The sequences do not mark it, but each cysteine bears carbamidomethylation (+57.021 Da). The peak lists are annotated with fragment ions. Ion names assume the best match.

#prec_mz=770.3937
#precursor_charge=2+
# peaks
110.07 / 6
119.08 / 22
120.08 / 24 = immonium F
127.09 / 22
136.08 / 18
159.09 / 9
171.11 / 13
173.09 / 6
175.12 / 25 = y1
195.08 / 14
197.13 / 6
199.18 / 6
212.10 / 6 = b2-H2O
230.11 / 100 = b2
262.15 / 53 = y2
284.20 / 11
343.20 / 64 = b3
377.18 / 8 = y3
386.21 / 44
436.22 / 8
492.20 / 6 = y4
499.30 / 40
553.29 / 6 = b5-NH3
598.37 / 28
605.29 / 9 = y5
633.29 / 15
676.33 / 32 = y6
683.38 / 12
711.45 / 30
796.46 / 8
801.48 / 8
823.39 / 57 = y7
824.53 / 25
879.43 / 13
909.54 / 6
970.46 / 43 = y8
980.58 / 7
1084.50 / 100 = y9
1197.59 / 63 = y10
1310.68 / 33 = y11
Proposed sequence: TQLLNFFALDDSR
Conf.: near certain
Modifications: none | Calculated mass: 1538.7729 Da | Intensity explained: 62% | Bond coverage: 11 of 12 | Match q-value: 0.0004 | Organism: Pseudomonas aeruginosa

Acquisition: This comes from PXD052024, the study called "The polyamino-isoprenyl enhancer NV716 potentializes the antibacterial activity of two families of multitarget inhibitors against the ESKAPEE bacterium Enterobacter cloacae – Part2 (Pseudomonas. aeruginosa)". The biological material was derived from Pseudomonas aeruginosa BWHPSA046. Lysate (1 mg/mL) incubated with CyC32yne 200 µM or DMSO overnight; click reaction with desthiobiotin-PEG3-azide; acetone precipitation; streptavidin enrichment; in-gel trypsin digestion; nanoLC-MS/MS on Q Exactive Plus (HCD). The sample: strain: PAO1; material: total cell lysate; extract: streptavidin enrichment of desthiobiotin-clicked proteins. Protease for the digest: trypsin. Mass spectrometer used: Q Exactive Plus. Note that fragments of known charge are reported as if singly charged.